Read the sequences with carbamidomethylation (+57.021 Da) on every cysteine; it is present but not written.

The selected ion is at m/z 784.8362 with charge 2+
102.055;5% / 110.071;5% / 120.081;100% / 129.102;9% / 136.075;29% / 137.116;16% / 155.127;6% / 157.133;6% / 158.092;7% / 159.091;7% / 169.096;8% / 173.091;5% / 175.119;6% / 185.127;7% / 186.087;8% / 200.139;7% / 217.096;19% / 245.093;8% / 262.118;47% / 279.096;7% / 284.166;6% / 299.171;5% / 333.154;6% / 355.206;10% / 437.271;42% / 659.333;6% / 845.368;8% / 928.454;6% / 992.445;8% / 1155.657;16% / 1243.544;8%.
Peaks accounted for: y1 at 155.127, y2 at 284.166, y3 at 355.206, y7 at 845.368, y8 at 992.445, b2 at 262.118, b3 at 333.154, y1-H2O at 137.116, b2-NH3 at 245.093, int(NA-CO) at 158.092, int(NA) at 186.087, imm. E at 102.055, imm. F at 120.081
Call: FNADEFEDM[Oxidation]VAEK[Label:13C(6)15N(2)]
Posterior probability: 99%
Modified residues: oxidation on M9 and a heavy SILAC label on K13
Molecular formula: C61[13C]6H97N13[15N]2O26S
Monoisotopic mass: 1567.6592 Da
Precursor error: -0.9 ppm
Share of listed intensity explained: 54%
Organism: Homo sapiens
Measured neutral mass: 1567.658 Da

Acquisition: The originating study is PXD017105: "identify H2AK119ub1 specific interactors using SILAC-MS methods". The sample is from Homo sapiens. Protease: trypsin. Instrument: Q Exactive (fragmentation by HCD).